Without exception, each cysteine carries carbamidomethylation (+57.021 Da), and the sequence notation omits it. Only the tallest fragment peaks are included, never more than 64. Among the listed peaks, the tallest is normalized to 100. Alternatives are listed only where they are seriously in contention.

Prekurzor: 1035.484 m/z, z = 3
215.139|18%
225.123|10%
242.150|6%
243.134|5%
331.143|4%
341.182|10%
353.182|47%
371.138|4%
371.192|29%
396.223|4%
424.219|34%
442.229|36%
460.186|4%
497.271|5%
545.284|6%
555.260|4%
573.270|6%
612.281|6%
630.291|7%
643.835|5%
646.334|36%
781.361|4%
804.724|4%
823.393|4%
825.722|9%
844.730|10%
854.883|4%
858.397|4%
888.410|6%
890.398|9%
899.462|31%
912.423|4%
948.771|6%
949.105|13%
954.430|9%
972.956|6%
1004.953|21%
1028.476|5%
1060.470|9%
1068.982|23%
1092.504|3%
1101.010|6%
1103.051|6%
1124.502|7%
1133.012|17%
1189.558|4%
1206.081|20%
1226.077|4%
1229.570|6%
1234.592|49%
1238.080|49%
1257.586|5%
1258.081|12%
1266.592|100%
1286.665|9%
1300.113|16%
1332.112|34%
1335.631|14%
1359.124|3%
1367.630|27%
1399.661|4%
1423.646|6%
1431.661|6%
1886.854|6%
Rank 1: EIQAMGPLQQTQAM(ox)CDLANRADTPLCR (prob. 99%)
Molecular formula: C125H210N40O44S4
Calculated mass: 3103.4307 Da
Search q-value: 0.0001
Protein match: Orange carotenoid-binding protein (slr1963, P74102)
Location: 70-96
Species: Synechocystis sp.
Precursor neutral mass: 3103.430 Da
Stretches of unproven order: E1-I2, C15-D16, L17-D22, P24-R27
Annotated peaks:
mz,ion
545.284,y4
646.334,y5
1286.665,y11
643.835,y11²⁺
781.361,y13²⁺
854.883,y14²⁺
890.398,y15²⁺
954.430,y16²⁺
1004.953,y17²⁺
1068.982,y18²⁺
1133.012,y19²⁺
1189.558,y20²⁺
1238.080,y21²⁺
1266.592,y22²⁺
1332.112,y23²⁺
1367.630,y24²⁺
1431.661,y25²⁺
243.134,b2
371.192,b3
442.229,b4
573.270,b5
630.291,b6
858.397,y15-CH4SO²⁺
972.956,y17-CH4SO²⁺
1060.470,y18-NH3²⁺
1101.010,y19-CH4SO²⁺
1124.502,y19-NH3²⁺
1206.081,y21-CH4SO²⁺
1229.570,y21-NH3²⁺
1234.592,y22-CH4SO²⁺
1257.586,y22-H2O²⁺
1258.081,y22-NH3²⁺
1300.113,y23-CH4SO²⁺
1335.631,y24-CH4SO²⁺
1359.124,y24-NH3²⁺
1399.661,y25-CH4SO²⁺
225.123,b2-H2O
353.182,b3-H2O
424.219,b4-H2O
555.260,b5-H2O
612.281,b6-H2O
215.139,a2
242.150,internal IQ
331.143,internal QAM
396.223,internal GPLQ
460.186,internal CDLA

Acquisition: The sample was obtained from Synechocystis sp. PCC 6803 substr. GT-I. Protease used: trypsin. Fragment spectra were generated by HCD and measured on Q Exactive HF.